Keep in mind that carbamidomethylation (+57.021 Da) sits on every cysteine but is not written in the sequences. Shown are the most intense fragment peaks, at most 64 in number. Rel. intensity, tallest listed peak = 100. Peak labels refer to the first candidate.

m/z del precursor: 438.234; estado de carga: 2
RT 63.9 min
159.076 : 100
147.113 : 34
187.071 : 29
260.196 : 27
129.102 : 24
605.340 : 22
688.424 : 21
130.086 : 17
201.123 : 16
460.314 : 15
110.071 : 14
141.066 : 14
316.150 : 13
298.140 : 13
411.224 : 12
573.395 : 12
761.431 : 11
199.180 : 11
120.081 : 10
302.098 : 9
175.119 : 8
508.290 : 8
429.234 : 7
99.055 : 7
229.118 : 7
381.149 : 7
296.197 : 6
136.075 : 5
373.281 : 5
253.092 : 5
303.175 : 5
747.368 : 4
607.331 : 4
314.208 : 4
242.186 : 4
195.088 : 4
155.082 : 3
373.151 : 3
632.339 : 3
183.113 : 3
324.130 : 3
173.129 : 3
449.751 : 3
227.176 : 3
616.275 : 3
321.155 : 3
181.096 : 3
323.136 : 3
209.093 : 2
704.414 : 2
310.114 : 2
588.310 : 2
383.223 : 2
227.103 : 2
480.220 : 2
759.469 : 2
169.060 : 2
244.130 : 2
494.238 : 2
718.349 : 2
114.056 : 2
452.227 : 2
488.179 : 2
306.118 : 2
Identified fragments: 147.113 [y1 +K] | 260.196 [y2 +L] | 632.339 [y5 +WAD] | 747.368 [y6 +D] | 244.130 [b2 +KD] | 616.275 [b5 +WAD] | 129.102 [y1-H2O] | 130.086 [y1-NH3] | 242.186 [y2-H2O] | 227.103 [b2-NH3] | 429.234 [p-H2O²⁺]
Possible peptides:
#1 KDWADLK [strong]
Intensity explained: 22% | Backbone bonds with an ion: 4 of 6 | Protein match: Glutamate and aspartate transporter subunit periplasmic-binding component of ABC superfamily (gltI, Q1LRE1) | Species: Cupriavidus metallidurans | Observed mass: 874.453 Da

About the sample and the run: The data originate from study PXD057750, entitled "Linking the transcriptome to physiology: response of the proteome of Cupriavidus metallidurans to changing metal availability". This one is from Cupriavidus metallidurans CH34. The sample: medium: Tris-buffered mineral salt medium with sodium gluconate. enzyme=trypsin. These are HCD spectra acquired on Orbitrap Exploris 480.